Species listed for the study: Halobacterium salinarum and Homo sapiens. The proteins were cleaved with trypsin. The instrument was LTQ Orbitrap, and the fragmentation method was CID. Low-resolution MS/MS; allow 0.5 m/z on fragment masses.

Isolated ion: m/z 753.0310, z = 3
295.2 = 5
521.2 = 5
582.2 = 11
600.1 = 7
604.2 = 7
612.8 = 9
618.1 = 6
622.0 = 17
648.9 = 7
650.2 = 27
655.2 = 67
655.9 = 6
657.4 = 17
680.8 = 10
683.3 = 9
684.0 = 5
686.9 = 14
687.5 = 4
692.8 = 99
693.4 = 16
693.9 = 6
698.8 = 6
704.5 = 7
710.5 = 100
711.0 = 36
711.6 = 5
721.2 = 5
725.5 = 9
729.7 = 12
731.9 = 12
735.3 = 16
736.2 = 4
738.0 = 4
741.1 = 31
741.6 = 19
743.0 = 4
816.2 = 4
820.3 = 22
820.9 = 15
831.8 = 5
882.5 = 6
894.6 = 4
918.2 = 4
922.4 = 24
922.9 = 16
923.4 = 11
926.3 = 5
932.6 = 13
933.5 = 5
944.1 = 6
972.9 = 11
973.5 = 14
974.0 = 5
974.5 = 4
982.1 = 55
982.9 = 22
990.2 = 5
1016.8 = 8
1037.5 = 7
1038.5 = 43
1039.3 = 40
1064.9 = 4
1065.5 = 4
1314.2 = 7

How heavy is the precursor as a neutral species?
Result 2256.071 Da; calc: (m/z − 1.00728) × 3.

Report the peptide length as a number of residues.
Length: 21 residues.

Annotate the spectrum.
{"521.2": "b11(2+)", "618.1": "b7", "622.0": "b18(3+)", "650.2": "b13(2+)", "655.2": "b19(3+)", "657.4": "y11(2+)", "692.8": "b20(3+)", "710.5": "y19(3+)", "729.7": "y20(3+)", "743.0": "b15(2+)", "816.2": "b9", "820.3": "y14(2+)", "922.4": "y16(2+)", "932.6": "b18(2+)", "972.9": "y17(2+) or b19-H2O(2+)", "982.1": "b19(2+)", "1016.8": "y18(2+)", "1038.5": "b20(2+)"}

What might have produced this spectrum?
AGPSTGM[Oxidation]PTKPEQADLEHVLY
Confidence: almost certain, 99%

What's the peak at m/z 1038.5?
m/z 1038.5 represents b20(2+), namely the first 20 residues (AGPSTGMPTKPEQADLEHVL), charge 2+.

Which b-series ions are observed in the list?
b7, b9, b11, b13, b15, b18, b19 and b20.